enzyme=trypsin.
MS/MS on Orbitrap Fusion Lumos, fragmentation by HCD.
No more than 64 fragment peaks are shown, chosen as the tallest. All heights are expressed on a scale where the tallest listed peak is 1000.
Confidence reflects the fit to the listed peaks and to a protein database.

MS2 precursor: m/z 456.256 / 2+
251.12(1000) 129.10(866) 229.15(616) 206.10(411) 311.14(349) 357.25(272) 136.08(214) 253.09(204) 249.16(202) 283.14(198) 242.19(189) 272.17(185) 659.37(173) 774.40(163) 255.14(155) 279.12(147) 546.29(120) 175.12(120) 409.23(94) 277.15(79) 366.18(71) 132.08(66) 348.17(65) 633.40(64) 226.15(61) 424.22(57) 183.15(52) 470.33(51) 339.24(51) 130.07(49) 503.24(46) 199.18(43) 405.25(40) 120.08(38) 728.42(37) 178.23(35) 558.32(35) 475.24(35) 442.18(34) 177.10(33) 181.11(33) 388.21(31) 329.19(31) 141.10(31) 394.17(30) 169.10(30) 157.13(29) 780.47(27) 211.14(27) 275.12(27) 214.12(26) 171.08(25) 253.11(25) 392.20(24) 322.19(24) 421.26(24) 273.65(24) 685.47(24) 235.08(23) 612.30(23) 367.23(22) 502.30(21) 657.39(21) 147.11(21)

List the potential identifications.
MFYIKPI
Confidence in the match: 98%
Other contenders: none found

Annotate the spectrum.
120.08: imm. F | 136.08: imm. Y | 211.14: y2-H2O+ | 229.15: y2+ | 251.12: a2+ | 279.12: b2+ | 339.24: y3-H2O+ | 357.25: y3+ | 405.25: int YIK | 424.22: int FYI | 442.18: b3+ | 470.33: y4+ | 502.30: int YIKP | 633.40: y5+ | 780.47: y6+

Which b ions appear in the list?
b2 and b3.

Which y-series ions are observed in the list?
y2, y3, y4, y5 and y6.